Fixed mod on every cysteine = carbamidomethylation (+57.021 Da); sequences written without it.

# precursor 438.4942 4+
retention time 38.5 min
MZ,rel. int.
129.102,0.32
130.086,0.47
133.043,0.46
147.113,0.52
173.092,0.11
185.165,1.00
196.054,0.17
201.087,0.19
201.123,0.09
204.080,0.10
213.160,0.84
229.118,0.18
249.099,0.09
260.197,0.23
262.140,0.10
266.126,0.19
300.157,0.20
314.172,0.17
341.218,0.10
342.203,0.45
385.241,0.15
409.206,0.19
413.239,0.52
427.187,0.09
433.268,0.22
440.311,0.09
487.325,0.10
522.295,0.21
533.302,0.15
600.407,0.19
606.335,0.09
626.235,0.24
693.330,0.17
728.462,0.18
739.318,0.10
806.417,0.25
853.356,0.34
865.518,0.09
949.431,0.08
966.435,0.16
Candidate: LVEALCAEHQINLIK (near certain)
Modified residues: only the fixed ones | Molecular formula: C77H131N21O23S | Precursor mass error: +1.7 ppm | Cleavages seen: 10 of 14 | Taxon: Homo sapiens | Measured neutral mass: 1749.948 Da
Identified fragments: 147.11 y1; 260.20 y2; 487.33 y4; 600.41 y5; 728.46 y6; 865.52 y7; 433.27 y7++; 533.30 y9++; 213.16 b2; 342.20 b3; 413.24 b4; 129.10 y1-H2O; 130.09 y1-NH3; 185.17 a2; 173.09 int(EA-CO); 201.09 int(EA); 201.12 int(VE-CO); 229.12 int(VE); 266.13 int(HQ); 300.16 int(VEA); 314.17 int(EAL); 341.22 int(INL); 133.04 Imm-C(cam)

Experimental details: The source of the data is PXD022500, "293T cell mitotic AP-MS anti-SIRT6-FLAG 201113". This one is from Homo sapiens. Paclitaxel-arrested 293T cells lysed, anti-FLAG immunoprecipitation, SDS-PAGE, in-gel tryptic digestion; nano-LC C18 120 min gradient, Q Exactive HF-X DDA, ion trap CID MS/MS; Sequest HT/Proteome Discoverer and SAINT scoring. Sample details: strain: HEK293T; material: cells; treatment: paclitaxel (mitotic arrest); time: mitosis; medium: DMEM with 10% fetal bovine serum; extract: anti-FLAG immunoprecipitation, in-gel digest. Protein digestion was performed with trypsin. Acquired with HCD fragmentation.